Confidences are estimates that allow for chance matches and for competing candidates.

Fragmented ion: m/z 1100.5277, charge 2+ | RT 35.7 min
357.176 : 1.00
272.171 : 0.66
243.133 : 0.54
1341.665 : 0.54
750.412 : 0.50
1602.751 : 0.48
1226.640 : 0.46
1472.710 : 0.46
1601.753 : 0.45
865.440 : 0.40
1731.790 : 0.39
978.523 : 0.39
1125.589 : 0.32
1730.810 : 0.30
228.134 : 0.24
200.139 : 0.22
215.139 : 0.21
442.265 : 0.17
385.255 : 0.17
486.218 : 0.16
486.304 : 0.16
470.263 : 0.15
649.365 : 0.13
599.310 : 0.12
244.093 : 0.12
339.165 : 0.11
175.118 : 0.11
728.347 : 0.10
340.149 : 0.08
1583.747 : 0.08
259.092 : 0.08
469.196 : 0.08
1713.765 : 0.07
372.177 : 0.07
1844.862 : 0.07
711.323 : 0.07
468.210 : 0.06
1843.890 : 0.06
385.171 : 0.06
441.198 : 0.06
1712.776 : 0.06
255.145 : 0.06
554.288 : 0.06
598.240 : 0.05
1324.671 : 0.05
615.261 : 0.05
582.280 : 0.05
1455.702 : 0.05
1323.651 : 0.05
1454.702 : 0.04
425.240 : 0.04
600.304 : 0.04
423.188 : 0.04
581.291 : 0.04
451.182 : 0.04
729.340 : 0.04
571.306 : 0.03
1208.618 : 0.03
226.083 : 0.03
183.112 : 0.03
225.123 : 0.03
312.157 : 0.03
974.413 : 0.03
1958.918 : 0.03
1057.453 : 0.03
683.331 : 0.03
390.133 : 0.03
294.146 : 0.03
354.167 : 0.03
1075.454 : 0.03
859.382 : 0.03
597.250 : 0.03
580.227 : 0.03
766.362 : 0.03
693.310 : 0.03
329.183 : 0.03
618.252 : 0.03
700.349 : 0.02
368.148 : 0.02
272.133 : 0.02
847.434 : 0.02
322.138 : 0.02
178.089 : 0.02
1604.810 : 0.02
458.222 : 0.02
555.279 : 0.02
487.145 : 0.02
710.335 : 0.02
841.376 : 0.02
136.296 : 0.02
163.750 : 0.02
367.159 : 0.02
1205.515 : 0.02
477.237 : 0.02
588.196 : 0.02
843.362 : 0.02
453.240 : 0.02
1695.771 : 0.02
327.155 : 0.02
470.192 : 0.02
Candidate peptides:
1. LENLEEMDTFLDTYTLPR | 99%
Formula: C97H150N22O34S
Monoisotopic mass: 2199.0406 Da
Precursor error: +0.1 ppm
Share of listed intensity explained: 86%
Bond coverage: 16 of 17
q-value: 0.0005
Taxon: Homo sapiens
Measured neutral mass: 2199.041 Da
Peaks accounted for:
* 175.118 = y1
* 200.139 = NL-CO internal
* 215.139 = a2
* 225.123 = b2-H2O
* 226.083 = EN-H2O internal
* 228.134 = NL internal
* 243.133 = b2
* 244.093 = EN internal
* 255.145 = y2-NH3
* 259.092 = EE internal
* 272.171 = y2
* 329.183 = a3
* 339.165 = b3-H2O
* 340.149 = b3-NH3
* 354.167 = LEE-H2O internal
* 357.176 = b3
* 372.177 = LEE internal
* 385.255 = y3
* 390.133 = EEM internal
* 442.265 = a4
* 453.240 = b4-NH3
* 470.263 = b4
* 477.237 = DTFL internal
* 486.218 = ENLE internal
* 486.304 = y4
* 554.288 = y9-H2O++
* 571.306 = a5
* 581.291 = b5-H2O
* 582.280 = b5-NH3
* 599.310 = b5
* 649.365 = y5
* 700.349 = a6
* 710.335 = b6-H2O
* 711.323 = b6-NH3
* 728.347 = b6
* 750.412 = y6
* 841.376 = b7-H2O
* 847.434 = y7-H2O
* 859.382 = b7
* 865.440 = y7
* 974.413 = b8
* 978.523 = y8
* 1057.453 = b9-H2O
* 1075.454 = b9
* 1125.589 = y9
* 1205.515 = b10-NH3
* 1208.618 = y10-H2O
* 1226.640 = y10
* 1323.651 = y11-H2O
* 1341.665 = y11
* 1454.702 = y12-H2O
* 1455.702 = y12-H2O iso1
* 1472.710 = y12
* 1583.747 = y13-H2O
* 1601.753 = y13
* 1602.751 = y13 iso1
* 1712.776 = y14-H2O
* 1713.765 = y14-NH3
* 1730.810 = y14
* 1843.890 = y15

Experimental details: The biological source of the sample is Homo sapiens. Purified recombinant human LINE-1 ORF2p was cross-linked with the reagent BS3 to obtain distance restraints for structural modelling. Full-length ORF2p was cross-linked at different BS3 amounts or times. Recorded for this sample: material: purified full-length ORF2p protein; treatment: BS3 cross-linker. Digest: trypsin. Peptides were fragmented with HCD and the spectra were recorded on Orbitrap Exploris 480.